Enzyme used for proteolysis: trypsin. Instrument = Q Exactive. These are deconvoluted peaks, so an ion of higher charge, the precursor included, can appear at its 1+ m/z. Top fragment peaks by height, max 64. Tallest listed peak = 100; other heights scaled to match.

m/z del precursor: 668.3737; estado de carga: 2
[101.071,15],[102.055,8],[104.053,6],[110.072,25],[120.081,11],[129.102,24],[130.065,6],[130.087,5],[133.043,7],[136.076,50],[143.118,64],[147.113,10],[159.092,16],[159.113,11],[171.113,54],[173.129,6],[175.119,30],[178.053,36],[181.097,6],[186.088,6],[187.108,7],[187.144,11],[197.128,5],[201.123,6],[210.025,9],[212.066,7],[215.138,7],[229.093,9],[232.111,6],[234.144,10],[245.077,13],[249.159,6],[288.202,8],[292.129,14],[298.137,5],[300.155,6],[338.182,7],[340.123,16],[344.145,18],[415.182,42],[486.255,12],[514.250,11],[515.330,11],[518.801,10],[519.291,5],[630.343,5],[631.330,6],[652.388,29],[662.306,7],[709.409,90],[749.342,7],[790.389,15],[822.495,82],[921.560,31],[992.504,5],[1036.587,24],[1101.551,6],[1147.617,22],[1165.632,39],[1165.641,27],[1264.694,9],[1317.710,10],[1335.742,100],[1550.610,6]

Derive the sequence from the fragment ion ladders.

The neutral mass is 1334.733 Da for the 2+ precursor at m/z 668.3737.

The y series goes from the C-terminus, and its starting value is water plus a proton (19.018):
y1 175.119: +156.101 = R
y2 288.202: +113.083 = L/I
y4 515.330: +227.128 = perhaps A + R, or L/I + N, or Q + V (order unknown)
y5 652.388: +137.058 = H
y6 709.409: +57.021 = G
y7 822.495: +113.086 = L/I
y8 921.560: +99.065 = V
y9 1036.587: +115.027 = D
y10 1165.632: +129.045 = E
y11 1264.694: +99.062 = V
From: last y ion; to: whole peptide (MH+); difference: 71.05 = A

b ions in order from the N-terminus, measured from a proton (1.007):
b2 171.113: +170.106 = perhaps A + V, or G + L/I (order unknown)
b3 300.155: +129.042 = E
b4 415.182: +115.027 = D
b5 514.250: +99.068 = V

Sequence with mass gaps: AVEDVLGH<227.128>LR. I and L are not distinguished.

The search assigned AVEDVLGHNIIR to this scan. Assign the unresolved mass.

227.128: NI, 227.127 by calculation
The whole peptide comes to 1334.731 Da, against 1334.733 measured.

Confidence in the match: 99%
Assignments:
* 102.055 = imm(E)
* 110.072 = imm(H)
* 143.118 = a2
* 171.113 = b2
* 175.119 = y1
* 245.077 = ED internal
* 288.202 = y2
* 300.155 = b3
* 344.145 = VED internal
* 415.182 = b4
* 486.255 = a5
* 514.250 = b5
* 515.330 = y4
* 518.801 = y9(2+)
* 652.388 = y5
* 709.409 = y6
* 822.495 = y7
* 921.560 = y8
* 1036.587 = y9
* 1147.617 = y10-18
* 1165.632 = y10
* 1264.694 = y11
* 1335.742 = precursor